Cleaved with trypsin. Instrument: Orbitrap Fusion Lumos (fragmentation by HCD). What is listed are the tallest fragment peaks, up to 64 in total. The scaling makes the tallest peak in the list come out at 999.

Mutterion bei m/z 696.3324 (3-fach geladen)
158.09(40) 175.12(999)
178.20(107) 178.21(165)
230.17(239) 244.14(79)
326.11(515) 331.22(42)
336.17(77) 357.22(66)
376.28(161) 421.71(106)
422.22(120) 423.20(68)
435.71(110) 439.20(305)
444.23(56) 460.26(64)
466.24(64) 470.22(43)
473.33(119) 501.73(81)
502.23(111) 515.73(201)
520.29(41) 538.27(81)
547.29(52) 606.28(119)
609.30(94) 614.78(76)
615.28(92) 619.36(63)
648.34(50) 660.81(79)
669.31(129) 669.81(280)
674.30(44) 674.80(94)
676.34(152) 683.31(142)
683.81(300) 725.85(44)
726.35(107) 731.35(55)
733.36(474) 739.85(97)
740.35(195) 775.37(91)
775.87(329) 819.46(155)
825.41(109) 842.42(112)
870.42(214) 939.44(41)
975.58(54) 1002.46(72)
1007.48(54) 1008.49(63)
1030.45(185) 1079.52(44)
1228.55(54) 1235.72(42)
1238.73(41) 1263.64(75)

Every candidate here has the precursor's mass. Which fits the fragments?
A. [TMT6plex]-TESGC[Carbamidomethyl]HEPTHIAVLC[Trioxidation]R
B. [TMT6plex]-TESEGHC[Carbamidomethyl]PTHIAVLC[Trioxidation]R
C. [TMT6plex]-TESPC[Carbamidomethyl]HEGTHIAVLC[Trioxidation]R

The peptide is [TMT6plex]-TESEGHC[Carbamidomethyl]PTHIAVLC[Trioxidation]R (B).

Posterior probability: 0.90
Fragment matches:
175.12: y1
326.11: y2
733.36: b5
439.20: y3
230.17: intact tag
870.42: b6
515.73: b7 2+
1030.45: b7
676.34: b4
683.31: b10 2+
669.31: y11-NH3 2+
842.42: y7-NH3
435.71: b6 2+
421.71: y7-NH3 2+
739.85: b11 2+
609.30: y5
615.28: b9 2+ isotope
775.37: b12 2+
538.27: y4
336.17: internal PTH
614.78: b9 2+
1002.46: a7
460.26: b2
619.36: internal PTHIAV
1228.55: b9
547.29: b3
648.34: a4
674.30: b10-H2O 2+
331.22: b1
520.29: internal PTHIA
158.09: y1-NH3